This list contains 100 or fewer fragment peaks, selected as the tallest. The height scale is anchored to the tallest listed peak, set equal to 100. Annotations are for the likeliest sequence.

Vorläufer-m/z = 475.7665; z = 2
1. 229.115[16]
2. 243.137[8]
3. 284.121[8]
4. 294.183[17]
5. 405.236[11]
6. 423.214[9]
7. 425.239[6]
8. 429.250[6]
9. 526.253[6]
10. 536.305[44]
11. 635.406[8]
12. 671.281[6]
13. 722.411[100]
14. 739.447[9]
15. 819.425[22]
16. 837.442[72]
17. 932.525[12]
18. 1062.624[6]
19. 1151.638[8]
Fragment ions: {"y2": 294.183, "y4": 536.305, "y6": 722.411, "y7": 837.442, "b2": 229.115, "y7-H2O": 819.425, "int. IE": 243.137}
ID: LDSVIEFK
Probability correct: 99%
Modifications: none; Chemical formula: C44H71N9O14; Theoretical neutral mass: 949.5120 Da; Intensity explained: 75%; Bond coverage: 4 of 7; Observed mass: 949.518 Da; Order not fixed by the main ion series: S3-V4, I5-E6, F7-K8

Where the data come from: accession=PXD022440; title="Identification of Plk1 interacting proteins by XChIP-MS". Material from Xenopus laevis was analysed. Experimental condition: material: chromatin immunoprecipitate from sperm nuclei replicated in egg extract; extract: formaldehyde cross-linked chromatin immunoprecipitation, in-gel tryptic digest. Proteolytic enzyme: trypsin. The mass spectrometer was TripleTOF 4600.